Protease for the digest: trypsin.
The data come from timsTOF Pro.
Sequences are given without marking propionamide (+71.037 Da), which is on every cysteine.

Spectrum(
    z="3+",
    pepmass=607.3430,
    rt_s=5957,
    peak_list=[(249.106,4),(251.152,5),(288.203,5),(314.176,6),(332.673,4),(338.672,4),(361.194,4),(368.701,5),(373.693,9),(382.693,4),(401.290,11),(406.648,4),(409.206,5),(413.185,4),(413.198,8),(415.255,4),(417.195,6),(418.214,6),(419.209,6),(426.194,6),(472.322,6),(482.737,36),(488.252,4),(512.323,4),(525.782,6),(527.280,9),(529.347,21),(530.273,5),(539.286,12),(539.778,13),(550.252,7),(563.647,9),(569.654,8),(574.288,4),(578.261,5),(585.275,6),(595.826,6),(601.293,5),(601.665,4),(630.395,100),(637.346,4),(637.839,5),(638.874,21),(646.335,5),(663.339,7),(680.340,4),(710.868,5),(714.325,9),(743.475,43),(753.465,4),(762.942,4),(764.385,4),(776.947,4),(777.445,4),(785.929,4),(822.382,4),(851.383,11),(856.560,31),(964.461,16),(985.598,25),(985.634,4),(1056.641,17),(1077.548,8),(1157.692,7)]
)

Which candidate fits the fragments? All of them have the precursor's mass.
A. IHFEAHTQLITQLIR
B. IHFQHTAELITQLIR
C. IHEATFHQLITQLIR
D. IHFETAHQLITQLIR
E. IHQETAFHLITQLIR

B, i.e. IHFQHTAELITQLIR. How many b and y ions does each candidate match? 13 for A, 20 for B, 13 for C, 13 for D and 14 for E.

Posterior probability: 0.99
Ions assigned:
* 288.203 = y2+
* 401.290 = y3+
* 529.347 = y4+
* 630.395 = y5+
* 743.475 = y6+
* 856.560 = y7+
* 985.598 = y8+
* 1056.641 = y9+
* 1157.692 = y10+
* 569.654 = y14+++
* 251.152 = b2+
* 663.339 = b5+
* 764.385 = b6+
* 382.693 = b6++
* 418.214 = b7++
* 964.461 = b8+
* 482.737 = b8++
* 1077.548 = b9+
* 539.286 = b9++
* 595.826 = b10++
* 646.335 = b11++
* 512.323 = y4-NH3+
* 638.874 = y11-H2O++
* 373.693 = b6-H2O++
* 409.206 = b7-H2O++
* 530.273 = b9-H2O++
* 637.346 = b11-H2O++
* 637.839 = b11-NH3++
* 601.665 = prec-NH3+++
* 550.252 = internal HFQH